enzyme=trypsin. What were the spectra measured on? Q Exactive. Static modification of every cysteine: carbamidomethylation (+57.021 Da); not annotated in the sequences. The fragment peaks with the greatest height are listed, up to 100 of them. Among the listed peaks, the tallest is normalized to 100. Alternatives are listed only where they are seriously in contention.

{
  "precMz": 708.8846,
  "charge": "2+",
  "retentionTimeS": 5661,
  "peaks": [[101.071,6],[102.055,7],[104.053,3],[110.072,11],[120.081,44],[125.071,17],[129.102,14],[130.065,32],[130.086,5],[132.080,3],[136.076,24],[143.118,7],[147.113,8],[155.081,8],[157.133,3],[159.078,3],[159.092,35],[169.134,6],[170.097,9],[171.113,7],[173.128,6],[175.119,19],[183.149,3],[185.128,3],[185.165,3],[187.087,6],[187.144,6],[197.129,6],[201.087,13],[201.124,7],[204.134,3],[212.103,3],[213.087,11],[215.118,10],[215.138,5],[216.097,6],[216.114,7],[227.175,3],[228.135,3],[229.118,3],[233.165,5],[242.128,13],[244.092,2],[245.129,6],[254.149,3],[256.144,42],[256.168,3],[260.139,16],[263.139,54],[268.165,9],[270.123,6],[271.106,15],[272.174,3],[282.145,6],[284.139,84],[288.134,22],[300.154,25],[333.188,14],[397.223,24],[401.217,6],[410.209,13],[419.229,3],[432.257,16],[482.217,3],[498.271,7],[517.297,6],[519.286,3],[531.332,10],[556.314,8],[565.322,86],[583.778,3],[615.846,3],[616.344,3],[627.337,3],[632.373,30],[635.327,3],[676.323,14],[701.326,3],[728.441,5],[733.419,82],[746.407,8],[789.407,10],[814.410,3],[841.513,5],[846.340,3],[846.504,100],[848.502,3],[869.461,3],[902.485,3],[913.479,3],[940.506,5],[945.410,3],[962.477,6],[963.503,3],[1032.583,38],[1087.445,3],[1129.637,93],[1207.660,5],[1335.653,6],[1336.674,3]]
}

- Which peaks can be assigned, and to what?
  846.504 y8; 1129.637 y10; 565.322 y10++; 284.139 int PW; 733.419 y7; 256.144 int PW-CO; 1032.583 y9; 159.092 Imm-W; 632.373 y6; 397.223 int PWL; 288.134 b2; 175.119 y1; 432.257 y4; 260.139 a2; 333.188 y3; 556.314 y10-H2O++; 201.124 int TV; 498.271 int TPWL; 173.128 int TV-CO; 197.129 int LT-H2O; 187.144 int LT-CO; 270.123 b2-H2O; 401.217 int WLT; 215.138 int LT; 159.078 int GT; 616.344 y11++ 13C; 615.846 y11++

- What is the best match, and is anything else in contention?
  WTPWLTTVVGTR 99%

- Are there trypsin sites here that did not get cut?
  Zero.

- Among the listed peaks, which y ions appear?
  y1, y3, y4, y6, y7, y8, y9, y10 and y11.

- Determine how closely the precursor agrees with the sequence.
  The calculated m/z comes out at 708.8853, for an error of -1.0 ppm.

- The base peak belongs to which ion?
  You are looking at y8 at m/z 846.504, which corresponds to the last 8 residues (LTTVVGTR), charge 1+.